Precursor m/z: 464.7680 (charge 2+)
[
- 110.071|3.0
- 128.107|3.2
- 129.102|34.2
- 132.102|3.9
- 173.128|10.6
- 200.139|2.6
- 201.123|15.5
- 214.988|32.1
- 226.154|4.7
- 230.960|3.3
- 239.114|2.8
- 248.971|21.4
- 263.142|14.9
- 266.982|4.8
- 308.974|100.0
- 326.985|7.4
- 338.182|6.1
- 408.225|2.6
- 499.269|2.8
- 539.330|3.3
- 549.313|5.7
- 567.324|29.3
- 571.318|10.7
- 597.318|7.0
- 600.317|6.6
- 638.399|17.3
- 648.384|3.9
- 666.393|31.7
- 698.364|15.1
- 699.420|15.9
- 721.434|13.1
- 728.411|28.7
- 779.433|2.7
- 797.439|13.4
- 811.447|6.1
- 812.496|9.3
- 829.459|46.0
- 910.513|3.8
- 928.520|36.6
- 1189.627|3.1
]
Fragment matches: 132.10 y(1) +L | 263.14 y(2) +M | 499.27 y(4) +HV | 600.32 y(5) +T | 728.41 y(6) +K | 829.46 y(7) +T | 201.12 b(2) +VT | 567.32 b(5) +KTH | 666.39 b(6) +V | 797.44 b(7) +M | 811.45 y(7)-H2O | 549.31 b(5)-H2O | 648.38 b(6)-H2O | 173.13 a(2) | 539.33 a(5) | 638.40 a(6) | 338.18 internal THV | 110.07 Imm-H
Call: VTKTHVML - 99%
Modifications: none
Chemical formula: C41H73N11O11S
Monoisotopic mass: 927.5212 Da
Error: +0.3 ppm
Share of listed intensity explained: 43%
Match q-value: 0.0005
Precursor neutral mass: 927.521 Da

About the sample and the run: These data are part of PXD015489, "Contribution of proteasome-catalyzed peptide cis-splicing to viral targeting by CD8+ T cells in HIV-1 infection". Species: Homo sapiens. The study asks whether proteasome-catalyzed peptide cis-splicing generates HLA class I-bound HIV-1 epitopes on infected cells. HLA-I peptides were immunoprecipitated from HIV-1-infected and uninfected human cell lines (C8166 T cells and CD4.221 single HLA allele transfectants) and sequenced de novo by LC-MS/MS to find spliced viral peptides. Cells lysed, HLA-I complexes immunoprecipitated with W6/32, peptides acid-eluted, RP-HPLC fractionated (odd/even pools without beta2-microglobulin), label-free LC-MS/MS on Orbitrap Fusion Lumos with de novo sequencing. The analysis was done without digesting the sample with a protease. For these measurements the instrument was Orbitrap Fusion Lumos.